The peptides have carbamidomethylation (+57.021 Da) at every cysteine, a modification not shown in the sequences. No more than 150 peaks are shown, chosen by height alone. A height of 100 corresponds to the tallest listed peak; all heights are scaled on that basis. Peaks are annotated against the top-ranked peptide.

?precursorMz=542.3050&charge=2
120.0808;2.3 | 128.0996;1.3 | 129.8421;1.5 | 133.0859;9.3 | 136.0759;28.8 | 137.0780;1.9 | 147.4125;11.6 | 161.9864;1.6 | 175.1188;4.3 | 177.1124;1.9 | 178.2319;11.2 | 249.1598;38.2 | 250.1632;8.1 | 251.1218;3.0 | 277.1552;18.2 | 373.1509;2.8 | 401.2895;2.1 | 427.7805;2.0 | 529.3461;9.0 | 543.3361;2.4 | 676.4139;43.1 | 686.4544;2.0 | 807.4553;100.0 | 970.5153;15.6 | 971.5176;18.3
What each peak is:
807.46: y6
676.41: y5
249.16: a2
136.08: imm Y
971.52: y7 13C
277.16: b2
970.52: y7
529.35: y4
250.16: a2 13C
175.12: y1
120.08: imm F
401.29: y3
137.08: imm Y 13C
Peptide candidates:
#1 LYMFQLLR (0.99)
Chemical formula: C52H82N12O11S; Monoisotopic mass: 1082.5947 Da; Intensity explained: 85%; Measured neutral mass: 1082.595 Da

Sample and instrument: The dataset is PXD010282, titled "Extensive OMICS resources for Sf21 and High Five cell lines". Species in the dataset: Spodoptera frugiperda and Trichoplusia ni. The sample: strain: High Five; material: cells; extract: tryptic peptides, high pH reversed-phase prefractionated; method: MaxQuant Andromeda peak list, HCD FTMS. Protease for the digest: trypsin. Fragment m/z values are singly charged equivalents where a charge could be assigned, and as recorded otherwise.